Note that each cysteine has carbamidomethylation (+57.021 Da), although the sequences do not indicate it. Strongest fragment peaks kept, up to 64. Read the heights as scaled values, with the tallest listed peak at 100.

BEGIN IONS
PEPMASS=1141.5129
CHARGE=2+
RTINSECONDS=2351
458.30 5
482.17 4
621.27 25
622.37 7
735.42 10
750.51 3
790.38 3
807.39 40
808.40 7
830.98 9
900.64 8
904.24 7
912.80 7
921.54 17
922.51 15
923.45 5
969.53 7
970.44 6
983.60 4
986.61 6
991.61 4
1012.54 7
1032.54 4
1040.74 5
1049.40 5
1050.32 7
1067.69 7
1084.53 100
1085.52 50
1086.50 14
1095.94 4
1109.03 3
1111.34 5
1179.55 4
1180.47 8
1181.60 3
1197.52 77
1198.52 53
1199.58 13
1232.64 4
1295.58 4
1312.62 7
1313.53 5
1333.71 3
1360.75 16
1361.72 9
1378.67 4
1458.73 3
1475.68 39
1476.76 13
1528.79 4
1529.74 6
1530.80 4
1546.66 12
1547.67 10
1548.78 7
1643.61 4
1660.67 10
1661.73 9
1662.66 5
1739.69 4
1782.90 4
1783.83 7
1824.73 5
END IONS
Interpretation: AIHCPRPHDFEN(deam)GEYWPR, probability 95%
Modified residues: deamidation on N12
Formula: C102H140N30O29S
Share of listed intensity explained: 62%
Backbone bonds with an ion: 10 of 17
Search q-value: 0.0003
From protein: Complement factor B (CFB, P00751)
Residues: 100-117
Precursor neutral mass: 2281.011 Da
Ions assigned: y3 +WPR 458.30, y4 +Y 621.27, y5 +E 750.51, y6 +G 807.39, y9 +FEN(deam) 1198.52, y12 +PHD 1547.67, y16^2 1049.40, b4 482.17, b6 +PR 735.42, b8 +PH 969.53, b9 +D 1084.53, b11 +FE 1360.75, b12 +N(deam) 1475.68, b15 +GEY 1824.73, y6-NH3 790.38, y9-H2O 1180.47, y10-H2O 1295.58, y12-H2O 1529.74, y14-H2O 1782.90, y14-NH3 1783.83, b12-NH3 1458.73, y4 iso1 622.37, y6 iso1 808.40, b8 iso1 970.44, b9 iso1 1085.52, y9 iso1 1199.58, b11 iso1 1361.72, b12 iso1 1476.76, y12-H2O iso1 1530.80, y12 iso1 1548.78

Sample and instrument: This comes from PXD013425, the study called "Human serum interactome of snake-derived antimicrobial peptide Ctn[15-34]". Sampled organism(s): Homo sapiens. Affinity-purified serum proteins reduced (DTT), alkylated (iodoacetamide), trypsin-digested in solution, desalted on UltraMicroSpin columns, analysed by LC-MS/MS on an LTQ-Orbitrap Velos Pro. The protease here was trypsin. Fragmentation was carried out by CID, with LTQ Orbitrap Velos as the instrument. Fragment m/z values are accurate only to about 0.5.